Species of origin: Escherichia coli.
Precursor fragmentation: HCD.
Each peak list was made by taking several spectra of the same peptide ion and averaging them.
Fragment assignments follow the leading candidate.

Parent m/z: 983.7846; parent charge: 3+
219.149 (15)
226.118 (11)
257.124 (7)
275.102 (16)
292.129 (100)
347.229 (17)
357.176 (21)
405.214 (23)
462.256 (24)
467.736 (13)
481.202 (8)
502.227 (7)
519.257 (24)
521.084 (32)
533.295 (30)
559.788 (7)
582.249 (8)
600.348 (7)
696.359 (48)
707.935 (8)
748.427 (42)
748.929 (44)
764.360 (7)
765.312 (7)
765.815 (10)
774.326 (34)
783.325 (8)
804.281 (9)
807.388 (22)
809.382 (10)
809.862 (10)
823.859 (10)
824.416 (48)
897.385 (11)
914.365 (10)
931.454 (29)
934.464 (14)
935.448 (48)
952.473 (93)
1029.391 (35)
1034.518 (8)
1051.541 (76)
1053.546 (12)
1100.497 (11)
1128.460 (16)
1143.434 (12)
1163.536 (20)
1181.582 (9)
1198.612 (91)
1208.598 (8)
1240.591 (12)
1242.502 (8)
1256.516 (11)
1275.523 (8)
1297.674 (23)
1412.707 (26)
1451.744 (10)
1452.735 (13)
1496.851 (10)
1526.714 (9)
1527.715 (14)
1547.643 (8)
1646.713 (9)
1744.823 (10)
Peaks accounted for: y3 (347.229) | y4 (462.256) | y5 (533.295) | y6 (696.359) | y7 (824.416) | y8 (952.473) | y9 (1051.541) | y10 (1198.612) | y11 (1297.674) | y12 (1412.707) | y15 (1744.823) | b2 (292.129) | b3 (405.214) | b4 (519.257) | y7-17 (807.388) | y8-18 (934.464) | y8-17 (935.448) | y8-18^2+ (467.736) | y9-17 (1034.518) | y10-17 (1181.582) | y13-17 (1526.714) | b2-17 (275.102) | b4-17 (502.227) | b11-17 (1275.523) | int. PQ (226.118) | int. QQ (257.124) | y13-17 iso1 (1527.715)
Putative IDs:
- YQLNPQGM(cam)DTSNMDVFVQQYADTVK	moderate, 65%
- YQLNPQGMDTSNM(cam)DVFVQQYADTVK	very low, 20%
- YQLNPQGMD(cam)TSNMDVFVQQYADTVK	very low, 10%
Localization is not certain.
Source protein: Thiol:disulfide interchange protein DsbA (dsbA, P0AEG4)
Species: Escherichia coli